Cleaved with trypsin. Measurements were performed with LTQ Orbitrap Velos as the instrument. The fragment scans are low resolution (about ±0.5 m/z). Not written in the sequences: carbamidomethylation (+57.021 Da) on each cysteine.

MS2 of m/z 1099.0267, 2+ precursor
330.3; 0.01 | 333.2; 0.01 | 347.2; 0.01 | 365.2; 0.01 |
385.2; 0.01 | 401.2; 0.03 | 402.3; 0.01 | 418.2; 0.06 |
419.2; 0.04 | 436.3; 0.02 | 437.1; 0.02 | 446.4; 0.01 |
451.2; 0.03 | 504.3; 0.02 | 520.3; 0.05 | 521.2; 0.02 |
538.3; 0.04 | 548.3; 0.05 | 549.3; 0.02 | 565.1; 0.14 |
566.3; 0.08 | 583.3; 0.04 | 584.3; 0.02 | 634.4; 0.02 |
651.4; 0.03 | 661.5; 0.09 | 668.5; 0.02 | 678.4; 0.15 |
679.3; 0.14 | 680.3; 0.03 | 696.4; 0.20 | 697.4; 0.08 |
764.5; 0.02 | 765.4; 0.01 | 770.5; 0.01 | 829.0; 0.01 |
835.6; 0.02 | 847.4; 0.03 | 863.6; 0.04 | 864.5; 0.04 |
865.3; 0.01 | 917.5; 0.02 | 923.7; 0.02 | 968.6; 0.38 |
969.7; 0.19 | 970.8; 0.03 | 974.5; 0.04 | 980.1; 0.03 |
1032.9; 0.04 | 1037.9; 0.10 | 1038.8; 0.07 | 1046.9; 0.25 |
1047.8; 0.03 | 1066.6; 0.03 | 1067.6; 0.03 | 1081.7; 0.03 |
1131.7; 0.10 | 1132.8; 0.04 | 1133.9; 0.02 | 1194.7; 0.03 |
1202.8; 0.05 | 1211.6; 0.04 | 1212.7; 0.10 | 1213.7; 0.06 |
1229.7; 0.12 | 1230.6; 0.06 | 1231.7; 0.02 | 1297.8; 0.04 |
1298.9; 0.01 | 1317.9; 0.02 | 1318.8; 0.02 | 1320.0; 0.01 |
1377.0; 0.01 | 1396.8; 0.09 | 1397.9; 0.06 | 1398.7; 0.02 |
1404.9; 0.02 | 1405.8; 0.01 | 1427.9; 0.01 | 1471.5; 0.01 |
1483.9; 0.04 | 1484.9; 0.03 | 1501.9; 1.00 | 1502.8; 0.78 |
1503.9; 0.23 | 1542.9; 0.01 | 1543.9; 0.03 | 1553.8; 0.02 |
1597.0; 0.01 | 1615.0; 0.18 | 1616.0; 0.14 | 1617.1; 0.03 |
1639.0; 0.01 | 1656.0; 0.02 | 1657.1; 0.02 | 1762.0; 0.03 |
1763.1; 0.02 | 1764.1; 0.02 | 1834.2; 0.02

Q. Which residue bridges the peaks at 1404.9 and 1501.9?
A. The peaks are 97.0 apart, matching proline (P) with residue mass 97.1.

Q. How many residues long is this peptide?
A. Number of residues: 20.

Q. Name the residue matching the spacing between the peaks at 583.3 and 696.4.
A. The spacing comes out at 113.1. That corresponds to leucine or isoleucine (L/I), residue mass 113.1.

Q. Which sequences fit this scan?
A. SYNAFLPSDAYPTDISHLVS - firm, 99%

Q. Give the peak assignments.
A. 1501.9 [y14]; 1502.8 [y14 13C]; 968.6 [y9]; 1046.9 [b19^2 or y19-18^2]; 696.4 [b6]; 969.7 [y9 13C]; 1615.0 [y15]; 678.4 [b6-18]; 1616.0 [y15 13C]; 1229.7 [b11]; 1131.7 [y10]; 1212.7 [b11-17]; 697.4 [b6 13C]; 418.2 [b4-18]; 1230.6 [b11 13C]; 1213.7 [b11-17 13C]; 1202.8 [y11]; 1483.9 [y14-18]; 1132.8 [y10 13C]; 583.3 [b5]; 1211.6 [b11-18]; 863.6 [b8-17]; 1484.9 [y14-18 13C]; 1762.0 [y16]; 1066.6 [b10]; 1763.1 [y16 13C]; 668.5 [a6]; 1404.9 [y13]; 584.3 [b5 13C]; 1405.8 [y13 13C]; 770.5 [y7]

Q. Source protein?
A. GDSL esterase/lipase (D5086_0000128040, A0A4U5Q7X1), residues 340 to 359.

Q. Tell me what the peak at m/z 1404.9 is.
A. The identity of the m/z 1404.9 peak is y13: the last 13 residues (SDAYPTDISHLVS), charge 1+.

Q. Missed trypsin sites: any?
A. There are none.

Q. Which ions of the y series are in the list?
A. y7, y9, y10, y11, y13, y14, y15 and y16.